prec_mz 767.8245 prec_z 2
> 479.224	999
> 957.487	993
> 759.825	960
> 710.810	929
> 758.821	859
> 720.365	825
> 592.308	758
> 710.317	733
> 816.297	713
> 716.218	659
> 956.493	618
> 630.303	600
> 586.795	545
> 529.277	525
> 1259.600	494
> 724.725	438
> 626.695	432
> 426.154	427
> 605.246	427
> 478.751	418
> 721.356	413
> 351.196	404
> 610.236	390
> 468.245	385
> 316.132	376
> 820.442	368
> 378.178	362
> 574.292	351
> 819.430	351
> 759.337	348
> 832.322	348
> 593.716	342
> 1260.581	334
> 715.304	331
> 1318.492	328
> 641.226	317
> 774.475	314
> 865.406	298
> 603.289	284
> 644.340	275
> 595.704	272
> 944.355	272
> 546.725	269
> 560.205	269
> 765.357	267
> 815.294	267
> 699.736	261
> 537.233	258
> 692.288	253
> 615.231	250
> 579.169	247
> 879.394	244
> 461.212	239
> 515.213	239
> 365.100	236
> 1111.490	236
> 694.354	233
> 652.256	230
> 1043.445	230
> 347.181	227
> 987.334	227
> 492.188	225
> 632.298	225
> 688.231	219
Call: DC[Carbamidomethyl]SDTHVQLTC[Carbamidomethyl]AK (confidence 99%)
Formula: C60H99N19O24S2
Calculated monoisotopic mass: 1533.6552 Da
Precursor error: -13.5 ppm
Intensity explained: 38%
Backbone bonds with an ion: 10 of 12
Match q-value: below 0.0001
Observed mass: 1533.634 Da
Peptide ends: one end was not made by the enzyme
Stretches of unproven order: C11-K13
Peak annotations: y3 (378.178), y4-18 (461.212), y8^2 (478.751), y4 (479.224), y9^2 (529.277), y5-18 (574.292), b5 (579.169), y10^2 (586.795), y5 (592.308), y11^2 (630.303), a6 (688.231), y12^2 (710.317), b6 (716.218), y6 (720.365), precursor-18^2 (758.821), b7 (815.294), y7 (819.430), y8 (956.493), y11 (1259.600)

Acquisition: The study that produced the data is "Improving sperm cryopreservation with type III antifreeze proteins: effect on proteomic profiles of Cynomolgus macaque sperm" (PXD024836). Sample conditions: organism: Macaca fascicularis; material: sperm. The digesting enzyme was trypsin. The instrument in this experiment was timsTOF Pro.